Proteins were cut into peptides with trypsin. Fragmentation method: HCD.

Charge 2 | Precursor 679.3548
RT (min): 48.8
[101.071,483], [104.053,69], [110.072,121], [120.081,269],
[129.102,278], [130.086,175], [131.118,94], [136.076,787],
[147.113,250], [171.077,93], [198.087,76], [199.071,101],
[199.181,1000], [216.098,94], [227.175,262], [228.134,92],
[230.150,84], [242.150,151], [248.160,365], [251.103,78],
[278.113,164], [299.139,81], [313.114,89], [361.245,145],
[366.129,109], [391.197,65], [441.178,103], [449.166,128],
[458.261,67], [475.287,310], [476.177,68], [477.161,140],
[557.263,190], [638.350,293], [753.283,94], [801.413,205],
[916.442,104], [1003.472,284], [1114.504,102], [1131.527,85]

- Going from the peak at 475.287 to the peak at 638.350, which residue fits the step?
  The gap is 163.063, which matches tyrosine (Y), residue mass 163.063.

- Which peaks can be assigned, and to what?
  147.113 = y1 +K, 248.160 = y2 +T, 361.245 = y3 +L, 475.287 = y4 +N, 638.350 = y5 +Y, 801.413 = y6 +Y, 916.442 = y7 +D, 1003.472 = y8 +S, 1131.527 = y9 +Q, 227.175 = b2 +LL, 129.102 = y1-H2O, 130.086 = y1-NH3, 230.150 = y2-H2O, 458.261 = y4-NH3, 1114.504 = y9-NH3, 557.263 = y9-H2O^2, 199.181 = a2, 198.087 = internal QS-H2O, 216.098 = internal QS, 228.134 = internal NL, 242.150 = internal LQ, 278.113 = internal YN, 366.129 = internal SDY, 391.197 = internal YNL, 441.178 = internal YYN, 101.071 = Q immonium, 136.076 = Y immonium

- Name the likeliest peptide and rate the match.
  1. LLQSDYYNLTK (very high)